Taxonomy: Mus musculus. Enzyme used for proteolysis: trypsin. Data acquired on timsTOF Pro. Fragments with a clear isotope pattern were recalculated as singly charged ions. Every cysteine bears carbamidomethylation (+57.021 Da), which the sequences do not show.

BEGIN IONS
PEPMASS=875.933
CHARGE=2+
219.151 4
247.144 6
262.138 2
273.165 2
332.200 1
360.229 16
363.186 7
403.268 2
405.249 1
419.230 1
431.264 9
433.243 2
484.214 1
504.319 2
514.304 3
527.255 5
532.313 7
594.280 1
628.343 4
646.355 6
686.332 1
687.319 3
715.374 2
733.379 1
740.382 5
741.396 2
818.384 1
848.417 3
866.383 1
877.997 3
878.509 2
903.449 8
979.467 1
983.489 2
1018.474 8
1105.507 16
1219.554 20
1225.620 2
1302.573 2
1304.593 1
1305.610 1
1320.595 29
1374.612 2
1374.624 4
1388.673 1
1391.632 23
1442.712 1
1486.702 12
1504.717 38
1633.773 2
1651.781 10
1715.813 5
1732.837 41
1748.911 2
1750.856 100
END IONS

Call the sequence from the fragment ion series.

The 2+ precursor at m/z 875.933 corresponds to a neutral mass of 1749.851 Da.

The y ladder begins at 19.018 (water plus a proton) and is read from the C-terminus:
y2 262.138: +243.120 = a gap that may be D + K, or G + W, or R + S (this step gives no order)
y3 363.186: +101.048 = T
y(n) 740.382: +377.196 = a gap, left open
y(n) 903.449: +163.067 = Y
y(n) 1018.474: +115.025 = D
y(n) 1105.507: +87.033 = S
y(n) 1219.554: +114.047 = N
y(n) 1320.595: +101.041 = T
y(n) 1391.632: +71.037 = A
y(n) 1504.717: +113.085 = L/I
y(n) 1651.781: +147.064 = F
Mass difference, last y ion to MH+: 99.08 = V

Take a proton (1.007) as the start and read the b series from the N-terminus:
b2 247.144: +246.137 = a gap that may be F + V (this step gives no order)
b3 360.229: +113.085 = L/I
b4 431.264: +71.035 = A
b5 532.313: +101.049 = T
b6 646.355: +114.042 = N
b7 733.379: +87.024 = S
b8 848.417: +115.038 = D
b(n) 1225.620: +377.203 = a gap, left open
b(n) 1388.673: +163.053 = Y
Step from the last b ion to MH+ less water: 344.18 = a gap, left open

Between the cleavages of b 1225.620 and y 740.382, by the precursor mass: 214.14 = a gap that may be L/I + T (this step gives no order)

These singly charged ions give only part of the sequence: VFLATNSDY{214.14}YT{243.120}. L is written for L/I.

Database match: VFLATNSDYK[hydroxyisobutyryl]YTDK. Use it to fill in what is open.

K[hydroxyisobutyryl] weighs 214.132, for the gap of 214.14.
DK weighs 243.122, for the gap of 243.120.
The peptide's calculated mass is 1749.846 Da.

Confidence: highly likely
Fragment annotation: 262.138 (y2), 363.186 (y3), 740.382 (y5), 903.449 (y6), 1018.474 (y7), 1105.507 (y8), 1219.554 (y9), 1320.595 (y10), 1391.632 (y11), 1504.717 (y12), 1651.781 (y13), 247.144 (b2), 360.229 (b3), 431.264 (b4), 532.313 (b5), 646.355 (b6), 733.379 (b7), 848.417 (b8), 1225.620 (b10), 1388.673 (b11), 1302.573 (y10-H2O), 1374.612 (y11-NH3), 687.319 (y11-H2O++), 1486.702 (y12-H2O), 1633.773 (y13-H2O), 514.304 (b5-H2O), 628.343 (b6-H2O), 715.374 (b7-H2O), 686.332 (b11-NH3++), 219.151 (a2), 403.268 (a4), 504.319 (a5), 1750.856 (p), 433.243 (internal FLAT), 594.280 (internal K[hydroxyisobutyryl]YTD)